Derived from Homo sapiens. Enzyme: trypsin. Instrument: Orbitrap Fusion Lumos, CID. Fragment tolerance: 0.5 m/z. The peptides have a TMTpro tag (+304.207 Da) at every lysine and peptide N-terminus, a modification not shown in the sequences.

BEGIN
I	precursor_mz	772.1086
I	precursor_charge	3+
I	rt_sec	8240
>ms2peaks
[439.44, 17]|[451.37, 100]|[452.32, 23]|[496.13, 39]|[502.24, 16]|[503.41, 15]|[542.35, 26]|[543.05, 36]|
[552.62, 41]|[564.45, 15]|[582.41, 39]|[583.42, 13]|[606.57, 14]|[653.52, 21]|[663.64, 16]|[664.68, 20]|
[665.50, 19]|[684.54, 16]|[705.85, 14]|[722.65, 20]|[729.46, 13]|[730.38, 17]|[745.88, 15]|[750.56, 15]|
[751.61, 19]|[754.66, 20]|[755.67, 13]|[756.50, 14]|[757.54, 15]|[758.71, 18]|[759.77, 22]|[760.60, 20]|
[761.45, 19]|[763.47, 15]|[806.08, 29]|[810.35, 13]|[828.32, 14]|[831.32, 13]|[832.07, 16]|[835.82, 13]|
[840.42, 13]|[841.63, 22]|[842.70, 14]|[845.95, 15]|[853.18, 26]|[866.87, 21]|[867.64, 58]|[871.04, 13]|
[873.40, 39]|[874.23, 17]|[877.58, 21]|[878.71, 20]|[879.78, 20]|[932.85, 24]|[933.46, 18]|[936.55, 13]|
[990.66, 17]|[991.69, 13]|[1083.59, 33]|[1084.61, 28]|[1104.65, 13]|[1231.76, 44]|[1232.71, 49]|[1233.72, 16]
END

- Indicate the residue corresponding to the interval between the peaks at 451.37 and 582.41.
  That is a gap of 131.04, so it matches methionine (M) (residue mass 131.04).

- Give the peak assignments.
  451.37,y(1) +K
582.41,y(2) +M
653.52,y(3) +A
1083.59,y(7)
606.57,y(8)++ +Q
877.58,b(6)
990.66,b(7) +L
552.62,b(8)++ +L
1231.76,b(9) +Q
542.35,y(7)++ or b(3)-H2O
452.32,y(1) isotope
583.42,y(2) isotope
991.69,b(7) isotope
1084.61,y(7) isotope

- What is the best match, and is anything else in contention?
  VVGPYGLLQPFADAMK
Est. probability: 0.99